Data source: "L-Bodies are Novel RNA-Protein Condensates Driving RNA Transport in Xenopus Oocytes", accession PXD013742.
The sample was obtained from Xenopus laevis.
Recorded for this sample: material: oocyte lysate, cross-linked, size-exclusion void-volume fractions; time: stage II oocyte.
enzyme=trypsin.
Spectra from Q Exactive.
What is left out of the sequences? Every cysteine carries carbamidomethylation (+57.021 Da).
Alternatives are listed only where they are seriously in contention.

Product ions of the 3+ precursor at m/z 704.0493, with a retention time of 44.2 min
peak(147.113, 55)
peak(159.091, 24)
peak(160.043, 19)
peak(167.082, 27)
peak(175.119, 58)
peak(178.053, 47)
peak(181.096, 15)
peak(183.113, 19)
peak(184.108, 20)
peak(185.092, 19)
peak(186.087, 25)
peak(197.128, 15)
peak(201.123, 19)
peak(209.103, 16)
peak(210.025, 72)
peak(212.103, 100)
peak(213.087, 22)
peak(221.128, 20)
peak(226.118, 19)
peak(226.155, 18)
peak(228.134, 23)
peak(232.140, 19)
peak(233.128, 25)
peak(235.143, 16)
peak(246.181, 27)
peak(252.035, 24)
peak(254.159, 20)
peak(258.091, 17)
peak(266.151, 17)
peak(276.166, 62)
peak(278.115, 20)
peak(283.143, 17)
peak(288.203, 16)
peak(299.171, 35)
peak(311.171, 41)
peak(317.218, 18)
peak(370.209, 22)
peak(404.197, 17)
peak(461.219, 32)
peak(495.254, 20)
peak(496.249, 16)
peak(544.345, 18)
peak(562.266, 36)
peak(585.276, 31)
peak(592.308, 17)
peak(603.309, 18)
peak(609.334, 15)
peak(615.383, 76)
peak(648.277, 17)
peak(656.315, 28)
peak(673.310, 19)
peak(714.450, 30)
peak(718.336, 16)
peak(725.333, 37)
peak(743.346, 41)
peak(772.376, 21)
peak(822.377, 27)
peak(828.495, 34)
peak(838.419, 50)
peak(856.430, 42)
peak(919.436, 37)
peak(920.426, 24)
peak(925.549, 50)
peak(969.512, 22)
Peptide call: ATFQHASLITDPNVANLAVK, 99%
PTMs: none
Formula: C94H152N26O29
Monoisotopic mass: 2109.1219 Da
Error: +2.0 ppm
Explained intensity: 37%
Backbone bonds with an ion: 13 of 19
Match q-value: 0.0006
Ion assignments: y1+ = 147.113, y2+ = 246.181, internal ANL = 299.171, internal PNV = 311.171, y3+ = 317.218, internal ANLA = 370.209, internal PNVAN = 496.249, y5+ = 544.345, b5+ = 585.276, internal PNVANL = 609.334, y6+ = 615.383, b6+ = 656.315, y7+ = 714.450, b7-H2O+ = 725.333, b7+ = 743.346, y8+ = 828.495, b8-H2O+ = 838.419, b8+ = 856.430, y9+ = 925.549, b9+ = 969.512